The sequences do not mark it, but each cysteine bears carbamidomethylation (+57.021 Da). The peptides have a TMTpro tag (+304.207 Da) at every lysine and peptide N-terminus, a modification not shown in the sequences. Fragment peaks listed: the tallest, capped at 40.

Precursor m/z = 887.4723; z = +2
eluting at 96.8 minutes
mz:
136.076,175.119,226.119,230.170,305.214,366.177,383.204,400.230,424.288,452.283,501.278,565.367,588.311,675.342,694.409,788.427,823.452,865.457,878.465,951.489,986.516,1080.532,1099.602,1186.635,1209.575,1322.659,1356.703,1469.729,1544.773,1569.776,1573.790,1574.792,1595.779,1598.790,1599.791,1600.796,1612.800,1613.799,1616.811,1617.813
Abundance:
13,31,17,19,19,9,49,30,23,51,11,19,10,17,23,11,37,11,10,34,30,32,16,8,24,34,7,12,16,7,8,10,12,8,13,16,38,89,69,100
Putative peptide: FLEEYLSSTPQR, 99%
PTMs: only the fixed ones; Monoisotopic mass: 1772.9270 Da; Matched intensity: 56%; Bond coverage: 10 of 11; Protein match: Dolichyl-diphosphooligosaccharide--protein glycosyltransferase subunit DAD1 (DAD1, P61803); Species: Homo sapiens; Precursor neutral mass: 1772.930 Da
Ions assigned:
imm(Y): 136.076
y1: 175.119
int(PQ): 226.119
whole tag: 305.214
y3-17: 383.204
y3: 400.230
a1: 424.288
b1: 452.283
y4: 501.278
b2: 565.367
y5: 588.311
y6: 675.342
b3: 694.409
y7: 788.427
b4: 823.452
precursor-18^2: 878.465
y8: 951.489
b5: 986.516
y9: 1080.532
b6: 1099.602
b7: 1186.635
y10: 1209.575
y11: 1322.659
b9-18: 1356.703

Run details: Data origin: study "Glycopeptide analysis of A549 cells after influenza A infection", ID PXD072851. The proteins were cleaved with trypsin. Ion dissociation was performed by HCD.